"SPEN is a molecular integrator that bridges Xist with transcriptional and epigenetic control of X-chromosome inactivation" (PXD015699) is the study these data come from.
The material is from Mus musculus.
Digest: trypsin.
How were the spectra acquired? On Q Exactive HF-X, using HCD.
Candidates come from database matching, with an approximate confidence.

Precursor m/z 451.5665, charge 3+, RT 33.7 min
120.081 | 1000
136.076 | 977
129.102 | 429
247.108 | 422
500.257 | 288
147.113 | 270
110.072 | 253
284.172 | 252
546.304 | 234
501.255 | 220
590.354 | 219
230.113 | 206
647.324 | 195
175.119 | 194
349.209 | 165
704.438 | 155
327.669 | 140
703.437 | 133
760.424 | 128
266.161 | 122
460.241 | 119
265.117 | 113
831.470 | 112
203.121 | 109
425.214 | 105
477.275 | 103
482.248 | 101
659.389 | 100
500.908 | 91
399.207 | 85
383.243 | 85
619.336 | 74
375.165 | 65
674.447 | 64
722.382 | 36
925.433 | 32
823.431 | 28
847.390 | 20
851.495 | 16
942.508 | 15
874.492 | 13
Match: EYTQATIYVHK (confident, 99%)
Modified residues: none
Molecular formula: C62H93N15O19
Precursor error: +0.3 ppm
Explained intensity: 40%
Bond coverage: 6 of 10
From protein: Ubiquitin carboxyl-terminal hydrolase 48 (Usp48, Q3V0C5)
Precursor neutral mass: 1351.678 Da
Stretches of unproven order: E1-Q4, A5-T6
Annotated peaks: immonium H = 110.07, y1-H2O = 129.10, immonium Y = 136.08, y1 = 147.11, a2 = 265.12, y2-H2O = 266.16, y2 = 284.17, y3 = 383.24, y4 = 546.30, y5 = 659.39, y7 = 831.47, y8-NH3 = 942.51
Looks chimeric with: NRQTFLLQTTK (3+), giving y3 = 349.21, b3 = 399.21, b4 = 500.26, y5 = 590.35, b5 = 647.32, y6 = 703.44